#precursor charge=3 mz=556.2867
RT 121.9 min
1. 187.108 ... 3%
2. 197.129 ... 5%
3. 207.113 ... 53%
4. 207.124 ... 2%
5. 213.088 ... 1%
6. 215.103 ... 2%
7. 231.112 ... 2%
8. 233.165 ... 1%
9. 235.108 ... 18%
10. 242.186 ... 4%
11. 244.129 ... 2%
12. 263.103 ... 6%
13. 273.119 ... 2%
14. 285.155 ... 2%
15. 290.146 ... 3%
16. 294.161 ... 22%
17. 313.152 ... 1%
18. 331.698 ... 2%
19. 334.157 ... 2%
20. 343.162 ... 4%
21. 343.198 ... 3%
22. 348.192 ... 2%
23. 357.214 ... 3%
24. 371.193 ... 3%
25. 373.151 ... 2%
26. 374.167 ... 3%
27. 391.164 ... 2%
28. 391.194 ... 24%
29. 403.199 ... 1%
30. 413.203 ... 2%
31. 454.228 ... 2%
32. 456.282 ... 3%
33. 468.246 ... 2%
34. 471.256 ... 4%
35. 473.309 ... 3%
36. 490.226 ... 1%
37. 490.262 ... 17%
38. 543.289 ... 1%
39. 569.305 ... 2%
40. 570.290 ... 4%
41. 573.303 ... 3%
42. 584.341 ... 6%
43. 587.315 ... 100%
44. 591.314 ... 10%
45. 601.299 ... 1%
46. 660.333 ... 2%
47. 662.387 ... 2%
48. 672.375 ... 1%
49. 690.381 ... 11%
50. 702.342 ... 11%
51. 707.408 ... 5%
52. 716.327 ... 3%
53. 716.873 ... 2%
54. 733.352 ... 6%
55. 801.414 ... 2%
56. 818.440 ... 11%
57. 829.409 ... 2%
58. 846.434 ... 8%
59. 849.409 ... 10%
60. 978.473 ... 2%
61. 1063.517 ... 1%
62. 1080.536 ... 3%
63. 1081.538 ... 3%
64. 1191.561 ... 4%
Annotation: y(2) +DR = 290.146, y(3) +T = 391.194, y(4) +V = 490.262, y(5) +P = 587.315, y(5)(2+) = 294.161, y(6) +D = 702.342, y(7) +F = 849.409, y(10) +DVQ = 1191.561, y(11)(2+) +K = 660.333, y(12)(2+) +I = 716.873, b(2) +SF = 235.108, b(3) +I = 348.192, b(5) +KD = 591.314, b(6) +V = 690.381, b(7) +Q = 818.440, b(9) +FD = 1080.536, y(2)-17 = 273.119, y(3)-17 = 374.167, y(5)-18 = 569.305, y(5)-17 = 570.290, y(5)-18(2+) = 285.155, y(6)-17(2+) = 343.162, b(5)-18 = 573.303, b(6)-18 = 672.375, b(7)-17 = 801.414, b(9)-17 = 1063.517, a(2) = 207.113, a(6) = 662.387, internal-DV-28 = 187.108, internal-PV = 197.129, internal-DP = 213.088, internal-DV = 215.103, internal-IK = 242.186, internal-KD = 244.129, internal-FD = 263.103, internal-KDV = 343.198, internal-IKD = 357.214, internal-QFD = 391.164, internal-DPVT = 413.203, internal-IKDV = 456.282, internal-KDVQ = 471.256, b(9) 13C = 1081.538
Putative peptide: SFIKDVQFDPVTDR (confidence 99%)
Molecular formula: C75H115N19O24 | Monoisotopic mass: 1665.8362 Da | Error: +1.2 ppm | Cleavages seen: 11 of 13 | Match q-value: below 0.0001 | Measured neutral mass: 1665.838 Da

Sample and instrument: The biological material was derived from Chlorobaculum tepidum TLS. Sample conditions: material: whole cell lysate; time: 40 hours post incubation. The enzyme used for digestion was trypsin. Tandem mass spectra were obtained by HCD.